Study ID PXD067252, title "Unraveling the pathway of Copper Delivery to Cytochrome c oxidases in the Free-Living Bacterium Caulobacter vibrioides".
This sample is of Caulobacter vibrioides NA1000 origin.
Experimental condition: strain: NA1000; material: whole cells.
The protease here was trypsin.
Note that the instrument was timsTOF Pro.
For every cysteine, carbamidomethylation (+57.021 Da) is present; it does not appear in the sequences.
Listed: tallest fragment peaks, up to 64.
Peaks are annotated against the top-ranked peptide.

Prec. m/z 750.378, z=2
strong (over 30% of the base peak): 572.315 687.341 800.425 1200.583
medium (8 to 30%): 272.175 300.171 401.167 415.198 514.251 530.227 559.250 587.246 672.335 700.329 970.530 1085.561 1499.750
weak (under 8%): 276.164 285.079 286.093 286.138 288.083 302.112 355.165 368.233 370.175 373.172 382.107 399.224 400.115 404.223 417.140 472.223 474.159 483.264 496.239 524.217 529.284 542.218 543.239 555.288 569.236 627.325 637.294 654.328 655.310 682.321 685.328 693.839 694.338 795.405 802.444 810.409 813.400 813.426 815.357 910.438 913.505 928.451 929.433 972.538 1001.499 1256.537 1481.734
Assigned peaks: a2 (272.175) | y2 (276.164) | int(DGI) (286.138) | int(DDG) (288.083) | b2 (300.171) | int(WD) (302.112) | int(DGII) (399.224) | int(DDGI) (401.167) | y3 (404.223) | b3 (415.198) | int(WDD) (417.140) | int(WDDG) (474.159) | b4 (530.227) | y5-NH3 (555.288) | a5 (559.250) | b5-H2O (569.236) | y5 (572.315) | b5 (587.246) | a6 (672.335) | b6-H2O (682.321) | y12-NH3^2 (685.328) | y6 (687.341) | y12^2 (693.839) | y12^2+i (694.338) | b6 (700.329) | b7-H2O (795.405) | y7 (800.425) | b7 (813.426) | b8-H2O (910.438) | y8 (913.505) | b8 (928.451) | y9 (970.530) | y10 (1085.561) | y11 (1200.583) | parent (1499.750)
Best hit: LWDDGIIDPAQTR - 99%
Calculated mass: 1498.7416 Da
Matched intensity: 86%
Bond coverage: 10 of 12
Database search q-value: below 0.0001
Taxon: Caulobacter vibrioides
Observed mass: 1498.741 Da